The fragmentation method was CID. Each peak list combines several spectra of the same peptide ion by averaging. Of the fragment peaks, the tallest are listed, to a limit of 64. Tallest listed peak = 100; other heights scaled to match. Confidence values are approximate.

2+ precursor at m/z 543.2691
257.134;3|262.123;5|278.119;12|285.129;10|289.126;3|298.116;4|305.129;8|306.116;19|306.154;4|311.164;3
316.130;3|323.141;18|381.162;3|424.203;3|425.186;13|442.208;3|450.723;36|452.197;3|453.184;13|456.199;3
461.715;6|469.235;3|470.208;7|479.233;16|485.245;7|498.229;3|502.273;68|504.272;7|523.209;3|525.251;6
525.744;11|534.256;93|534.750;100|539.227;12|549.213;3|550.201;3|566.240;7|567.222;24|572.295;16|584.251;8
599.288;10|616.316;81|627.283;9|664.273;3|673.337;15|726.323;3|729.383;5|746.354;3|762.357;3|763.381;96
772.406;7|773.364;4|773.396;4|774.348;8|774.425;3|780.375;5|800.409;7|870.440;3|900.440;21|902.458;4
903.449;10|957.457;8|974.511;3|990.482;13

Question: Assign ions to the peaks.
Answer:
internal HF-CO: 257.134
internal HF: 285.129
y2-NH3: 289.126
b3-H2O: 305.129
b3-NH3: 306.116
y2: 306.154
internal NPV: 311.164
b3: 323.141
y7-NH3++: 442.208
y7++: 450.723
b4-H2O: 452.197
b4-NH3: 453.184
internal GHFN: 456.199
b4: 470.208
y8++: 479.233
y4-NH3: 485.245
y4: 502.273
prec-H2O++: 534.256
prec-NH3++: 534.750
b5-H2O: 566.240
b5-NH3: 567.222
b5: 584.251
y5-NH3: 599.288
y5: 616.316
b6-NH3: 664.273
y6-NH3: 746.354
b7-H2O: 762.357
y6: 763.381
b7: 780.375
y7: 900.440
y8: 957.457

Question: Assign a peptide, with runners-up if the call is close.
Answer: QGHFNPVMR, probability 0.99

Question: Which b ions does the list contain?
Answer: b3, b4, b5 and b7.

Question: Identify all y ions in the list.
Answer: y2, y4, y5, y6, y7 and y8.

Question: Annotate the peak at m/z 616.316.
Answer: m/z 616.316 represents y5, namely the last 5 residues (NPVMR), charge 1+.